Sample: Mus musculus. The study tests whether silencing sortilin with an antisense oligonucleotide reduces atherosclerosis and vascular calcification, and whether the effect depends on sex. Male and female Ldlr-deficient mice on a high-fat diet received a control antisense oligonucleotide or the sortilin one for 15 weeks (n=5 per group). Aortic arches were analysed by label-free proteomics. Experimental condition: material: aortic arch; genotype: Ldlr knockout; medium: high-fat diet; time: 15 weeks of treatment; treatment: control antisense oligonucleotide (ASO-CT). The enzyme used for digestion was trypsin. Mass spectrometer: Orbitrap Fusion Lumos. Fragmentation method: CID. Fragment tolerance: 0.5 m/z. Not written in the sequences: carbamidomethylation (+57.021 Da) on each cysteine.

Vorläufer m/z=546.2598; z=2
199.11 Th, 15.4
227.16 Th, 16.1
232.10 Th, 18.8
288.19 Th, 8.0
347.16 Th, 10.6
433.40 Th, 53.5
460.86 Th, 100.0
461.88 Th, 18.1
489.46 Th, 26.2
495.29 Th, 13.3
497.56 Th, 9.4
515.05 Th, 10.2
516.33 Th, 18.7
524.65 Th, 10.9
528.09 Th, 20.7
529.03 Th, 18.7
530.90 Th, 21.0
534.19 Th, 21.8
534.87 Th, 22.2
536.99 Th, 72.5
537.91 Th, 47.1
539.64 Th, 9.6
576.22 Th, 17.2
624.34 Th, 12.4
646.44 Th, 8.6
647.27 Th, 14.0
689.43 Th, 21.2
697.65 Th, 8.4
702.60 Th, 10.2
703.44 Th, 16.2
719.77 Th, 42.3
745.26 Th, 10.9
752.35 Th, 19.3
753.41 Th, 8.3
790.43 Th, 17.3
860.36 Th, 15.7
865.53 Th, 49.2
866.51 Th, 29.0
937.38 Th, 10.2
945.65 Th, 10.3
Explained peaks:
232.10,y2 +GR
347.16,y3 +D
576.22,y5 +ND
689.43,y6 +L
790.43,y7 +T
937.38,y8 +F
516.33,b5
745.26,b7 +ND
860.36,b8 +D
536.99,precursor-H2O++
ID: PGFTLNDDGR
Confidence: very strong, 99%
Could also be: n/a
Modifications: none | Chemical formula: C46H70N14O17 | Calculated mass: 1090.5043 Da | Protein: Fibulin-5 (Fbln5, Q9WVH9) | Residues: 194-203 | Cleavage: one end was not made by the enzyme | Order not fixed by the main ion series: P1-G2, N6-D7, G9-R10